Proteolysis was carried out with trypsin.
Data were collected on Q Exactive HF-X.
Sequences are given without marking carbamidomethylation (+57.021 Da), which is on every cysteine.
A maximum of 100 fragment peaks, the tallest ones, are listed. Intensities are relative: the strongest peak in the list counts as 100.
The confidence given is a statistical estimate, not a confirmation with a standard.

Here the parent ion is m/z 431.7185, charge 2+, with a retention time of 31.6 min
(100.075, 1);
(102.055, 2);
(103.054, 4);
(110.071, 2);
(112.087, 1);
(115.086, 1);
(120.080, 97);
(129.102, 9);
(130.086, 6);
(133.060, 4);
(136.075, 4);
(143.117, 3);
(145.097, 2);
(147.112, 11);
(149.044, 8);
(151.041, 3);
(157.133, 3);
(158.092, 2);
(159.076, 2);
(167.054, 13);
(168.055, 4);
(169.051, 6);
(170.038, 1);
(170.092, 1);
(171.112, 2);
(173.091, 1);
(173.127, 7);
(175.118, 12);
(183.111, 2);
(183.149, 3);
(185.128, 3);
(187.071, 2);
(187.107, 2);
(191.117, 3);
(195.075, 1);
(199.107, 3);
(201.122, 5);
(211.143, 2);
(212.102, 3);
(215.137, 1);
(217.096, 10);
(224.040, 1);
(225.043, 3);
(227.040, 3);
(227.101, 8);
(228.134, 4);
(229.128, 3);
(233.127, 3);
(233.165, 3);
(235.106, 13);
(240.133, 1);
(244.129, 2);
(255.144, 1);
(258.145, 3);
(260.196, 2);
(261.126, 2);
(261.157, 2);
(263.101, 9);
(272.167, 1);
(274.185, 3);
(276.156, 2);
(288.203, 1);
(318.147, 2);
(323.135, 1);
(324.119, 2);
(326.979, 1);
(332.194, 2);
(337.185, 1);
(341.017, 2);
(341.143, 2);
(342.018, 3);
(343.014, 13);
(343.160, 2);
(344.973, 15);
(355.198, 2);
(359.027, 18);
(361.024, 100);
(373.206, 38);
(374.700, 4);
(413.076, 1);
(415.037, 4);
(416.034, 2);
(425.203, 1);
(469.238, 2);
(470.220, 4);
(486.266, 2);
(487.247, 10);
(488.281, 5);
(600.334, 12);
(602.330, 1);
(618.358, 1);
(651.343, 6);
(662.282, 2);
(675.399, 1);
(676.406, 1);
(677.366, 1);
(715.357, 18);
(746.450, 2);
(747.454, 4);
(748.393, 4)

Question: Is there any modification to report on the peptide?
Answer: Modifications to report: none.

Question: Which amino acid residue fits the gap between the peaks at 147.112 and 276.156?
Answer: Delta = 129.044; match: glutamate (E) (residue mass 129.043).

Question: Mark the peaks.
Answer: 147.11: y1 +K, 276.16: y2 +E, 373.21: y3 +P, 487.25: y4 +N, 244.13: y4²⁺, 600.33: y5 +I, 715.36: y6 +D, 263.10: b2 +FD, 129.10: y1-H2O, 130.09: y1-NH3, 258.15: y2-H2O, 355.20: y3-H2O, 469.24: y4-H2O, 470.22: y4-NH3, 235.11: a2, 323.14: internal NPE-H2O, 341.14: internal NPE, 343.16: internal DIN, 102.06: immonium E, 120.08: immonium F

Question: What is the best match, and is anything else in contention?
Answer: FDINPEK
Chance of being right: 99%

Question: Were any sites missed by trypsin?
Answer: There are none.

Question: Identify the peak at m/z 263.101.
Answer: mz=263.101; ion=b2; description=the first 2 residues (FD), charge 1+

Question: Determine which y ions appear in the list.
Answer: y1, y2, y3, y4, y5 and y6.

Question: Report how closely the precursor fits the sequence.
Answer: Compared with the calculated m/z (431.7189), the error amounts to -0.9 ppm.